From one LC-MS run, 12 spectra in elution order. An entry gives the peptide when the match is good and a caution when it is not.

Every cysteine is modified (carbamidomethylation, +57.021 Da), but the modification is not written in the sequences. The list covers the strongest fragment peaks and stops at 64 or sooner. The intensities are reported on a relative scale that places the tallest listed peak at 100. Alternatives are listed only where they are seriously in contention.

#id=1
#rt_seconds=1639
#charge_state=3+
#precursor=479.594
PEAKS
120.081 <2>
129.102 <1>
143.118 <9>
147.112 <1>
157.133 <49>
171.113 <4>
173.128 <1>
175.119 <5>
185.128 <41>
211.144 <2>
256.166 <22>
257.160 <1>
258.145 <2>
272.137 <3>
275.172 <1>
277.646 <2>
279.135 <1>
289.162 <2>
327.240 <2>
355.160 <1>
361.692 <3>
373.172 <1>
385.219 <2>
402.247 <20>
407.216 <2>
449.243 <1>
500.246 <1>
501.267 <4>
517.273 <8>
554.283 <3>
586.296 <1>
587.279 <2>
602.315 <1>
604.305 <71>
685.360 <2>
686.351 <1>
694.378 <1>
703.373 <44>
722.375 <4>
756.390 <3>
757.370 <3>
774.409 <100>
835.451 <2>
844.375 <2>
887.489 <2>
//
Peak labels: 120.081 (Imm-F), 129.102 (y1-H2O), 147.112 (y1), 257.160 (y2-H2O), 258.145 (y2-NH3), 275.172 (y2), 277.646 (b4²⁺), 361.692 (b6²⁺), 407.216 (b3), 501.267 (y4), 554.283 (b4), 602.315 (y5), 694.378 (a6), 722.375 (b6), 835.451 (b7)
ID: [+42.0106]-AHRFPALTPEQK 90%
Species: Mus musculus
Likely interfering peptide: ALAVSDLNR/2 at m/z 479.77, with 175.119 (y1), 185.128 (b2), 256.166 (b3), 289.162 (y2), 402.247 (y3), 517.273 (y4), 604.305 (y5), 703.373 (y6), 774.409 (y7), 887.489 (y8)

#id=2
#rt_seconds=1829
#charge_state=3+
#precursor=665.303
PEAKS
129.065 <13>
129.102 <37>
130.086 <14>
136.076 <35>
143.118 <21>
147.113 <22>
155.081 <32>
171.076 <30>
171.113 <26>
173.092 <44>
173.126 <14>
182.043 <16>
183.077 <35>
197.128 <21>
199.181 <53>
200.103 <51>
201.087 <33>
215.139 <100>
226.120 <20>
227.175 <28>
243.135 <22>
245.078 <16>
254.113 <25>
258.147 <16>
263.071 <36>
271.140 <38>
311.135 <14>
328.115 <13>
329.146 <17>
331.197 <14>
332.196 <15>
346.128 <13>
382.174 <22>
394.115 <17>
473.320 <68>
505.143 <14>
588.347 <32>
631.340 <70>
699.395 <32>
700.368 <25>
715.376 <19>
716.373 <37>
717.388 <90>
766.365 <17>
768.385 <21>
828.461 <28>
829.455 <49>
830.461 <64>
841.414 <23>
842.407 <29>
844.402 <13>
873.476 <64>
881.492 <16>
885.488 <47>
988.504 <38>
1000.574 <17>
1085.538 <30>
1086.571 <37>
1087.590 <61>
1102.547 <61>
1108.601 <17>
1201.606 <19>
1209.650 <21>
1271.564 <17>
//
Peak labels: 129.102 (y1-H2O), 130.086 (y1-NH3), 147.113 (y1), 173.092 (a2), 183.077 (b2-H2O), 201.087 (b2), 254.113 (b3-H2O), 271.140 (internal AAQ), 329.146 (internal VND), 382.174 (b4-H2O), 473.320 (y4), 588.347 (y5), 700.368 (y6-NH3), 717.388 (y6), 873.476 (y8), 988.504 (y9), 1102.547 (y10), 1201.606 (y11)
ID: EAAQM[+15.9949]DMVNDGVEDLRGK 55%; EAAQMDM[+15.9949]VNDGVEDLRGK 40%
Species: Mus musculus

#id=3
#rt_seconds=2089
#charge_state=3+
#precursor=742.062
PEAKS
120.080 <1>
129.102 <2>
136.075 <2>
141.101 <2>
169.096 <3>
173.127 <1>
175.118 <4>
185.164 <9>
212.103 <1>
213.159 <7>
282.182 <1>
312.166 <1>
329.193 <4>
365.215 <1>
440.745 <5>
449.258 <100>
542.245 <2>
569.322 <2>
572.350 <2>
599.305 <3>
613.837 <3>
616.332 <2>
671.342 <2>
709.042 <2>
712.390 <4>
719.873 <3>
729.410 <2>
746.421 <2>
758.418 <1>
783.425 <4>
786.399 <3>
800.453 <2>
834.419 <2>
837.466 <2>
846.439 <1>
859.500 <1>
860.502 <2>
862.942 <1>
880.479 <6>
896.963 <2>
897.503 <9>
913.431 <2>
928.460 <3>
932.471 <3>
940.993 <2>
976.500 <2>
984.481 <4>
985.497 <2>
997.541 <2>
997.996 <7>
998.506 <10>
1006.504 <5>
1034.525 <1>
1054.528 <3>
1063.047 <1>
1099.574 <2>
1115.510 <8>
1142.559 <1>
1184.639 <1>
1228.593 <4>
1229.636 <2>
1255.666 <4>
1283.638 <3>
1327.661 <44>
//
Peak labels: 141.101 (internal PA-CO), 169.096 (internal PA), 175.118 (y1), 185.164 (a2), 213.159 (b2), 282.182 (internal PAL), 312.166 (y3-NH3), 329.193 (y3), 365.215 (y6²⁺), 440.745 (y8-NH3²⁺), 449.258 (y8²⁺), 542.245 (internal PDTLD), 569.322 (internal PALMR), 599.305 (y5-NH3), 613.837 (y11²⁺), 616.332 (y5), 671.342 (y12²⁺), 712.390 (y6-NH3), 719.873 (y13²⁺), 729.410 (y6), 783.425 (y7-NH3), 800.453 (y7), 846.439 (y15-NH3²⁺), 880.479 (y8-NH3), 896.963 (y16-NH3²⁺), 897.503 (y8), 932.471 (y17-NH3²⁺), 940.993 (y17²⁺), 997.996 (y18-NH3²⁺), 998.506 (b9), 1006.504 (y18²⁺), 1054.528 (y19-NH3²⁺), 1063.047 (y19²⁺), 1327.661 (b12)
ID: VLMATNRPDTLDPALMRPGR 99%
Species: Mus musculus

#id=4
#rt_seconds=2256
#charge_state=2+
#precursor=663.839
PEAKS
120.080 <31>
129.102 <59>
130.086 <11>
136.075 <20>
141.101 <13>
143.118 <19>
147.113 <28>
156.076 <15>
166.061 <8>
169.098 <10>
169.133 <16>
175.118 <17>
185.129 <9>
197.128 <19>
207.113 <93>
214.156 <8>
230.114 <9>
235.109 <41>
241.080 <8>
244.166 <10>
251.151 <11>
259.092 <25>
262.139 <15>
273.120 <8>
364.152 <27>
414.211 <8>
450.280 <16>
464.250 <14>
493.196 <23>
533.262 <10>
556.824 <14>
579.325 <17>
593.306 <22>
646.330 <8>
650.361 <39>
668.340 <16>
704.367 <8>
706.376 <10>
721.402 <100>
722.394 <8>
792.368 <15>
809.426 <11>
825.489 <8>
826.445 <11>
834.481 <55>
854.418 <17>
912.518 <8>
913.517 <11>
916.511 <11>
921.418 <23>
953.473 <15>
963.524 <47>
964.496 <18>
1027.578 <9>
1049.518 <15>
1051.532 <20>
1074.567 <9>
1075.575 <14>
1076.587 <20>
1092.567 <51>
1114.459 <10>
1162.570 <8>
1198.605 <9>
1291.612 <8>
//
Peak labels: 120.080 (Imm-F), 129.102 (y1-H2O), 130.086 (y1-NH3), 147.113 (y1), 185.129 (internal IA), 207.113 (a2), 235.109 (b2), 241.080 (internal EE-H2O), 259.092 (internal EE), 364.152 (b3), 450.280 (y3), 493.196 (b4), 579.325 (y4), 650.361 (y5), 704.367 (y6-NH3), 721.402 (y6), 834.481 (y7), 963.524 (y8), 1074.567 (y9-H2O), 1092.567 (y9)
ID: SFEEIAAEFRK 99%
Species: Mus musculus

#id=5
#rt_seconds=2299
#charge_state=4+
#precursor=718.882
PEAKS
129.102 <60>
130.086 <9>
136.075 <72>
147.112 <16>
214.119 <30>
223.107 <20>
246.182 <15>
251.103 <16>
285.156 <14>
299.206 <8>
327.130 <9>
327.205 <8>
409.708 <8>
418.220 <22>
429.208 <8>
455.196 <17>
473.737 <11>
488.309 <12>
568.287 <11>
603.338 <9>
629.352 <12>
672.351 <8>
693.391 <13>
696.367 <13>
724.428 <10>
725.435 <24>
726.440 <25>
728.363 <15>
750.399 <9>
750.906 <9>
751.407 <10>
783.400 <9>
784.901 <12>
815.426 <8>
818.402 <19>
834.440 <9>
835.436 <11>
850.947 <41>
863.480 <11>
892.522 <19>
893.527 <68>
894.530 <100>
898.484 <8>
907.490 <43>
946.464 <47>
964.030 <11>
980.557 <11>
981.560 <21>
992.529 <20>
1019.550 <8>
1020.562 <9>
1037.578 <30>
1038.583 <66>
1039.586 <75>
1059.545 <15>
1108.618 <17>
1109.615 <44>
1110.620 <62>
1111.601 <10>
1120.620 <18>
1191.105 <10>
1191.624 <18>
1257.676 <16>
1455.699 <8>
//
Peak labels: 129.102 (y1-H2O), 130.086 (y1-NH3), 136.075 (Imm-Y), 147.112 (y1), 223.107 (a2), 246.182 (y2), 251.103 (b2), 327.130 (internal PND), 409.708 (b7²⁺), 473.737 (b8²⁺), 488.309 (y4), 603.338 (y5), 629.352 (y10²⁺), 693.391 (y11²⁺), 750.399 (y6), 750.906 (y12²⁺), 751.407 (y12²⁺ iso1), 815.426 (y13²⁺), 818.402 (b7), 850.947 (y14²⁺), 863.480 (y7), 898.484 (y15-H2O²⁺), 907.490 (y15²⁺), 946.464 (b8), 964.030 (y16²⁺), 992.529 (y8), 1019.550 (y17-NH3²⁺), 1059.545 (b9), 1120.620 (y9), 1191.105 (y20²⁺), 1257.676 (y10)
ID: YSLKPNDQILAEDKHKELFDELVK 99%
Species: Mus musculus

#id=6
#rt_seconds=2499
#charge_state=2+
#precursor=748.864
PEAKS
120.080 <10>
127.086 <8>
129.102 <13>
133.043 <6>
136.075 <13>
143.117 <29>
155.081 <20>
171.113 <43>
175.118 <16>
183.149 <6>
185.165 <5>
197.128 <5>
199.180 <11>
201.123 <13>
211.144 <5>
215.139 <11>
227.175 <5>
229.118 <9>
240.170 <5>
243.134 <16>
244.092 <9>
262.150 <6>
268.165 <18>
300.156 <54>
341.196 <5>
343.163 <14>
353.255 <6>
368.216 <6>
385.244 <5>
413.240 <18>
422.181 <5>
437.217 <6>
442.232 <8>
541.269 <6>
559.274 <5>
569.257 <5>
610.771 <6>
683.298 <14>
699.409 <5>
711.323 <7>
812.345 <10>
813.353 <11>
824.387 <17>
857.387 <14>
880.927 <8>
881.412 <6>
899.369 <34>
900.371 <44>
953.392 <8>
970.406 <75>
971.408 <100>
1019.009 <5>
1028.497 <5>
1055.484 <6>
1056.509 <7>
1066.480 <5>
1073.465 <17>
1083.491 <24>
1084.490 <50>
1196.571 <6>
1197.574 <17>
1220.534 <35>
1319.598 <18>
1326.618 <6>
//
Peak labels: 120.080 (Imm-F), 133.043 (Imm-C(cam)), 143.117 (a2), 171.113 (b2), 175.118 (y1), 262.150 (y2), 300.156 (b3), 385.244 (a4), 413.240 (b4), 422.181 (y3), 569.257 (y4), 683.298 (y5), 812.345 (y6), 813.353 (y6 iso1), 899.369 (y7), 900.371 (y7 iso1), 953.392 (y8-NH3), 970.406 (y8), 971.408 (y8 iso1), 1066.480 (y9-NH3), 1083.491 (y9), 1084.490 (y9 iso1), 1196.571 (y10), 1197.574 (y10 iso1)
ID: GLELIASENFCSR with an M+1 precursor 90%

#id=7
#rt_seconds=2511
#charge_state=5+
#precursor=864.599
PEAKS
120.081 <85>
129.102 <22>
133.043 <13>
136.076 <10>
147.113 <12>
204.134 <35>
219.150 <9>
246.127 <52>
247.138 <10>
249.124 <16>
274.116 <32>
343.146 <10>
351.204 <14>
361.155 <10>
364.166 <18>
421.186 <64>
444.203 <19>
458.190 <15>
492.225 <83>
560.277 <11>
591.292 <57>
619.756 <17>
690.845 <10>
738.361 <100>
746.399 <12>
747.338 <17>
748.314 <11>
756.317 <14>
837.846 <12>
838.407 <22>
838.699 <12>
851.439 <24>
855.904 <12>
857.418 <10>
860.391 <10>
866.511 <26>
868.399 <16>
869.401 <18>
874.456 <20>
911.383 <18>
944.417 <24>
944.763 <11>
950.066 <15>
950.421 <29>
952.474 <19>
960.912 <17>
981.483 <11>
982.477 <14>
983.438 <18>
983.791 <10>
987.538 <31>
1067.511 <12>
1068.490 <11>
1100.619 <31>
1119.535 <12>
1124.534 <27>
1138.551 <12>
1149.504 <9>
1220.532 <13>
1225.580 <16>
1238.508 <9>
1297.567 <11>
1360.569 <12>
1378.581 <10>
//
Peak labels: 120.081 (Imm-F), 129.102 (y1-H2O), 133.043 (a1), 136.076 (Imm-Y), 147.113 (y1), 204.134 (y2), 246.127 (a2), 249.124 (internal FT), 343.146 (b3-H2O), 361.155 (b3), 364.166 (y3), 421.186 (y4), 458.190 (internal PGSSE), 492.225 (y5), 591.292 (y6), 619.756 (b11²⁺), 738.361 (y7), 756.317 (b13²⁺), 837.846 (b14²⁺), 851.439 (y8), 911.383 (b15²⁺), 960.912 (b16²⁺), 1067.511 (y10), 1068.490 (b18²⁺), 1124.534 (y11), 1225.580 (y12), 1238.508 (b11)
ID: CLSTPCHTSGHICYFVSKPGSSEPSAVFTGDTLFVAGCGK 90%
Species: Mus musculus

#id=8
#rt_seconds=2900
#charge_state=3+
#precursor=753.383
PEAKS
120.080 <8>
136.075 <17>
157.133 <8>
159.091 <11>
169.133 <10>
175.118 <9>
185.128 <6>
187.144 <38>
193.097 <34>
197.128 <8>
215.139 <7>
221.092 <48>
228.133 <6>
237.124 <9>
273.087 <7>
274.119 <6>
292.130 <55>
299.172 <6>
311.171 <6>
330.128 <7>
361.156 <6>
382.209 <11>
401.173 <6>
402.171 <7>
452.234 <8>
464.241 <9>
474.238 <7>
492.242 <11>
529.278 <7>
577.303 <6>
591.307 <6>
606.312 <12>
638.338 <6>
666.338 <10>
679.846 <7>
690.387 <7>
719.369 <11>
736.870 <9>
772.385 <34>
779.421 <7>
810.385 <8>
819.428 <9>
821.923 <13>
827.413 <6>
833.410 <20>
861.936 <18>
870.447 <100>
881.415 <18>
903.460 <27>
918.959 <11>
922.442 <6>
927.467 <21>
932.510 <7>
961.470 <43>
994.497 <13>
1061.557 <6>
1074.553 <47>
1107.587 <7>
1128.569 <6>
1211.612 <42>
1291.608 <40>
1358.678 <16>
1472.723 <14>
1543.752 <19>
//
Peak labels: 120.080 (Imm-F), 136.075 (Imm-Y), 157.133 (internal AL-CO), 159.091 (Imm-W), 169.133 (internal PV-CO), 175.118 (y1), 185.128 (internal AL), 193.097 (a2), 197.128 (internal PV), 221.092 (b2), 228.133 (internal LN), 274.119 (b3-H2O), 292.130 (b3), 299.172 (internal ALN), 311.171 (internal NPV), 382.209 (internal NPVA), 492.242 (y3), 529.278 (internal PVANF), 591.307 (y4), 606.312 (y10²⁺), 666.338 (internal PVANFH), 679.846 (y11²⁺), 719.369 (y6), 736.870 (y12²⁺), 772.385 (y13²⁺), 821.923 (y14²⁺), 833.410 (y7), 861.936 (y15-NH3²⁺), 870.447 (y15²⁺), 918.959 (y16-NH3²⁺), 927.467 (y16²⁺), 961.470 (y8), 1074.553 (y9), 1211.612 (y10), 1358.678 (y11), 1472.723 (y12), 1543.752 (y13)
ID: GYALNPVANFHLQNGAVMWR 99%
Species: Mus musculus

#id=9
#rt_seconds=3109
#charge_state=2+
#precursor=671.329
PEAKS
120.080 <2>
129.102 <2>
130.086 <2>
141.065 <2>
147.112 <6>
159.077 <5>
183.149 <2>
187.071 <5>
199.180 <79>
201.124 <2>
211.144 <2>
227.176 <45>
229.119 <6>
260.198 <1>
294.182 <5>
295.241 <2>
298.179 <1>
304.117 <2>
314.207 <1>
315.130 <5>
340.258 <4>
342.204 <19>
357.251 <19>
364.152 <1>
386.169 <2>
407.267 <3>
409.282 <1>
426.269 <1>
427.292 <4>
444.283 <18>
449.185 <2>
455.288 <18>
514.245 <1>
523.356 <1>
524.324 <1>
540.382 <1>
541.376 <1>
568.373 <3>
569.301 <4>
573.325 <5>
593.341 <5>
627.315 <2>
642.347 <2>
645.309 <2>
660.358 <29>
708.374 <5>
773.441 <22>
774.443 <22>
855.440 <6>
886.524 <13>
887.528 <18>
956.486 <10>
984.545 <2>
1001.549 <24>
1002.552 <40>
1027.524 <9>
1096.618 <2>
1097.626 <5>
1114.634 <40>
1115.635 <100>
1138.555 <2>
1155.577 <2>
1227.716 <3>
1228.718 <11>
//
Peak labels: 120.080 (Imm-F), 129.102 (y1-H2O), 130.086 (y1-NH3), 147.112 (y1), 159.077 (a2), 187.071 (b2), 294.182 (y2), 315.130 (b3), 386.169 (b4), 407.267 (y3), 593.341 (y4), 708.374 (y5), 855.440 (y6), 956.486 (y7), 1027.524 (y8), 1138.555 (y9-NH3), 1155.577 (y9)
ID: GEQATFDWLFK 90%
Likely interfering peptide: IILDLISESPIK/2 at m/z 670.91, with 227.176 (b2), 260.198 (y2), 340.258 (b3), 357.251 (y3), 444.283 (y4), 455.288 (b4), 568.373 (b5), 573.325 (y5), 660.358 (y6), 773.441 (y7), 886.524 (y8), 1001.549 (y9), 1114.634 (y10), 1227.716 (y11)

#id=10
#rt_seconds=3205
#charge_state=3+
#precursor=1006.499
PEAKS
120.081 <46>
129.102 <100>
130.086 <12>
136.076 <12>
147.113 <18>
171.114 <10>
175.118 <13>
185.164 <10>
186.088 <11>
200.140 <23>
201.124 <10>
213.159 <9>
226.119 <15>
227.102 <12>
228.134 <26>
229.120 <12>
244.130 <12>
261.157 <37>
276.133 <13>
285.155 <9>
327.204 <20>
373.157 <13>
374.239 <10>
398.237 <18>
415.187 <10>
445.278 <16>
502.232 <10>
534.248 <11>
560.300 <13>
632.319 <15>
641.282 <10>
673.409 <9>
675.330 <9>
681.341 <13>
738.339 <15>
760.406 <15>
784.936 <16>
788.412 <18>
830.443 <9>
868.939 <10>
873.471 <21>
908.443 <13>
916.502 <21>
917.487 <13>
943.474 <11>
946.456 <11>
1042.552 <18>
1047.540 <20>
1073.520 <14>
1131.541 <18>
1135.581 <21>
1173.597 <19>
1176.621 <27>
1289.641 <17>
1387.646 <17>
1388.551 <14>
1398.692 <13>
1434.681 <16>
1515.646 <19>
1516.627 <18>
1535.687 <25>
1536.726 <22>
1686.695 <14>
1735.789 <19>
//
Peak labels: 120.081 (Imm-F), 129.102 (y1-H2O), 130.086 (y1-NH3), 147.113 (y1), 244.130 (y2-NH3), 261.157 (y2), 374.239 (y3), 445.278 (y4), 560.300 (y5), 760.406 (b6), 788.412 (y7), 873.471 (b7), 916.502 (y8), 1047.540 (y9), 1135.581 (b9), 1434.681 (y12)
ID: IKENFQIFDFSLTEEEMKDIDALNK 98%
Species: Mus musculus

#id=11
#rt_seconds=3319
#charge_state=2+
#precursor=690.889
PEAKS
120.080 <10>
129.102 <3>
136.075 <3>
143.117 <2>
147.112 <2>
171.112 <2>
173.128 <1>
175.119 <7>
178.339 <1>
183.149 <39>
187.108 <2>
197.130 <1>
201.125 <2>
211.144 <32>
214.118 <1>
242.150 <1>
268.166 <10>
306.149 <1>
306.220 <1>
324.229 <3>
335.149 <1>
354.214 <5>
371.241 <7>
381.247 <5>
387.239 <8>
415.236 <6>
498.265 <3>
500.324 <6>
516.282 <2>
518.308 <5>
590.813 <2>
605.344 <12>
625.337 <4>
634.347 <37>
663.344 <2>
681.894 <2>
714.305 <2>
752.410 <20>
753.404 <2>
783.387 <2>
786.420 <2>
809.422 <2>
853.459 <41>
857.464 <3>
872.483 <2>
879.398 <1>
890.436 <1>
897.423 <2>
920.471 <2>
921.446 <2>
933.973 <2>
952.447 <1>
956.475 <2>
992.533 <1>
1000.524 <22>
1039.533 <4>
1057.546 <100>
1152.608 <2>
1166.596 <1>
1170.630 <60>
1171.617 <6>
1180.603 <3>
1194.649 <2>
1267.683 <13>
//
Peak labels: 120.080 (Imm-F), 143.117 (internal LG-CO), 171.112 (internal LG), 175.119 (y1), 183.149 (a2), 197.130 (internal PV), 211.144 (b2), 268.166 (internal PLG), 306.220 (b3-H2O), 324.229 (b3), 354.214 (y3-NH3), 371.241 (y3), 381.247 (b4), 415.236 (internal PLGF), 516.282 (internal PLGFT), 518.308 (y4), 605.344 (y5), 625.337 (y11-H2O²⁺), 634.347 (y11²⁺), 752.410 (y6), 853.459 (y7), 992.533 (b9-H2O), 1000.524 (y8), 1039.533 (y9-H2O), 1057.546 (y9), 1170.630 (y10), 1267.683 (y11)
ID: LPLGFTFSFPVR 99%
Species: Mus musculus

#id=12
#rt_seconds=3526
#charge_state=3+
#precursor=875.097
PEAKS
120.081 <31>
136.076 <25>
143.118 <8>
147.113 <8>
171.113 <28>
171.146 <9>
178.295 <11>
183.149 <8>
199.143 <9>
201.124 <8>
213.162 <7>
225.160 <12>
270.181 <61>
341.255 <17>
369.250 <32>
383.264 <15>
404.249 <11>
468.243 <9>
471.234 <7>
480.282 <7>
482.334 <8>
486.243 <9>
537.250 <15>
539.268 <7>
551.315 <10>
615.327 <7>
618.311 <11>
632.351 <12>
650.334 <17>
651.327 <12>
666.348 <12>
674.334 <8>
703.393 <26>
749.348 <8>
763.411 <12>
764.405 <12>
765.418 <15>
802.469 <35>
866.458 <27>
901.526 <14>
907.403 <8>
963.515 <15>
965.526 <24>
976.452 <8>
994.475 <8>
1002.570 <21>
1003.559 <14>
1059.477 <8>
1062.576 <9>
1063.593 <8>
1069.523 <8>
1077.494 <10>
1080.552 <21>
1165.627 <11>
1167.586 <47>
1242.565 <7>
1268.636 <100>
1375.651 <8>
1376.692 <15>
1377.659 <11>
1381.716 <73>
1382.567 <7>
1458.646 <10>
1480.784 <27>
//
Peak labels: 120.081 (Imm-F), 136.076 (Imm-Y), 147.113 (y1), 199.143 (internal VV), 201.124 (y2-NH3), 404.249 (y4), 471.234 (b4), 615.327 (y6-NH3), 618.311 (b5), 632.351 (y6), 703.393 (y7), 749.348 (b6), 802.469 (y8), 901.526 (y9), 907.403 (b8), 976.452 (b9-H2O), 994.475 (y19-H2O²⁺), 1002.570 (y10), 1077.494 (b10-H2O), 1165.627 (y11), 1242.565 (b11), 1268.636 (y23²⁺), 1381.716 (y13), 1458.646 (b13)
ID: SVFHFMGTSTFSEYTVVADISVAK 99%
Species: Mus musculus
Likely interfering peptide: VAVVITSDVTVDASFVK/2 at m/z 875.49, with 171.113 (b2), 270.181 (b3), 369.250 (b4), 480.282 (y4), 482.334 (b5), 551.315 (y5), 666.348 (y6), 765.418 (y7), 866.458 (y8), 965.526 (y9), 1080.552 (y10), 1167.586 (y11), 1480.784 (y14)

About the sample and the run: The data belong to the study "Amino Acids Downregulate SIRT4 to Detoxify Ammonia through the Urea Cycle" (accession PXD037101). Derived from Mus musculus. The study asks how amino acids regulate ammonia removal and shows that SIRT4 removes lysine carbamylation from ornithine transcarbamylase (OTC K307) to inactivate it. These two runs are carbamyl-lysine-enriched peptide analyses of mouse liver, used to screen for carbamylated proteins. Conditions of this sample: material: liver; extract: carbamyl-lysine peptide immunoenrichment. The peptides come from proteins digested with trypsin. MS2 spectra: HCD, acquired on Orbitrap Fusion Lumos.